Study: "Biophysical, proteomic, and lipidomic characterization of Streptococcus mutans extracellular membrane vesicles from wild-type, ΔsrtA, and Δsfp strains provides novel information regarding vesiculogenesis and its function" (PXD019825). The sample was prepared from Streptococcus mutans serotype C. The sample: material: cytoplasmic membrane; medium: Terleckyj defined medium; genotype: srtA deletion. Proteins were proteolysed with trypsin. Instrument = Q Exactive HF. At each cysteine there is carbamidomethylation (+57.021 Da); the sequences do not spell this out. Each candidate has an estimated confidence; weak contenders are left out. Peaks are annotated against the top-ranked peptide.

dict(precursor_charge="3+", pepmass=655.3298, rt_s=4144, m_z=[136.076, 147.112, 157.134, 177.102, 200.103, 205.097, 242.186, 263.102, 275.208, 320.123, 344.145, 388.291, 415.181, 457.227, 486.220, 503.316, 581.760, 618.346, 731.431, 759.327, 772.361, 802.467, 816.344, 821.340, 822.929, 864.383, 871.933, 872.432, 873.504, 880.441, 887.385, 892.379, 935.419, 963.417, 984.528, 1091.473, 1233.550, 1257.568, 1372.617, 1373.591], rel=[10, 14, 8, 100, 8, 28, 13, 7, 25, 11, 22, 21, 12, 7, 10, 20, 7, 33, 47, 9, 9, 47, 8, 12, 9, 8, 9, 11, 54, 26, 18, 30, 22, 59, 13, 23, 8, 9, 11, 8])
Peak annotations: 147.112 y1, 275.208 y2, 388.291 y3, 503.316 y4, 618.346 y5, 731.431 y6, 802.467 y7, 873.504 y8, 822.929 y15++, 880.441 y16++, 205.097 b2, 320.123 b3, 821.340 b7, 892.379 b8, 963.417 b9, 1091.473 b10, 581.760 b11++, 1233.550 b12, 984.528 y9-NH3, 871.933 y16-NH3++, 177.102 a2, 864.383 a8, 935.419 a9, 200.103 int AQ, 242.186 int LK, 263.102 int FD, 344.145 int LDD, 415.181 int ALDD, 457.227 int LDDL, 872.432 y16-NH3++ iso1
Sequence: GFDTERDAAQAALDDLKK, probability 99%
Mass error: +1.5 ppm | Matched intensity: 88% | Species: Streptococcus mutans